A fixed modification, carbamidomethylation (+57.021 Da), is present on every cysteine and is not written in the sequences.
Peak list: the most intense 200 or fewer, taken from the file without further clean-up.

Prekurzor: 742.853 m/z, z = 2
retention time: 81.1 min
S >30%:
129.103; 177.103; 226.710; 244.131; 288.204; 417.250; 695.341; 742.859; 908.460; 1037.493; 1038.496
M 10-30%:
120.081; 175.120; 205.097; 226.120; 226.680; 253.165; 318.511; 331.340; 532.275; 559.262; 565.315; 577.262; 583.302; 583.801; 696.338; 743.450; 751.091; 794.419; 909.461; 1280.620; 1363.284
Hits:
1. GFDKENVYDELR - 0.99
Mods: none
Elemental formula: C65H97N17O23
Intensity explained: 73%
Source protein: SWI/SNF-related matrix-associated actin-dependent regulator of chromatin subfamily A member 5 (SMARCA5, O60264)
Protein positions: 963-974
Neutral mass: 1483.691 Da
Peptide ends: one end was not made by the enzyme
Matched peaks:
y8: 1037.493
y7: 908.460
a2: 177.103
y5: 695.341
precursor^2: 742.859
int(DK): 244.131
y2: 288.204
y8 isotope: 1038.496
y3: 417.250
y6: 794.419
y1: 175.120
b2: 205.097
b5: 577.262
y5 isotope: 696.338
imm. F: 120.081
y10: 1280.620
y9^2 isotope: 583.801
y4: 532.275
y7 isotope: 909.461
y9^2: 583.302
b5-H2O: 559.262

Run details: Taxonomy: Homo sapiens. Recorded for this sample: strain: HEK293T; material: nuclear extract; extract: pull-down with biotinylated G4-containing core promoter DNA; treatment: vehicle (DMSO). Cleaved with trypsin. MS2 spectra: HCD, acquired on Orbitrap Exploris 480.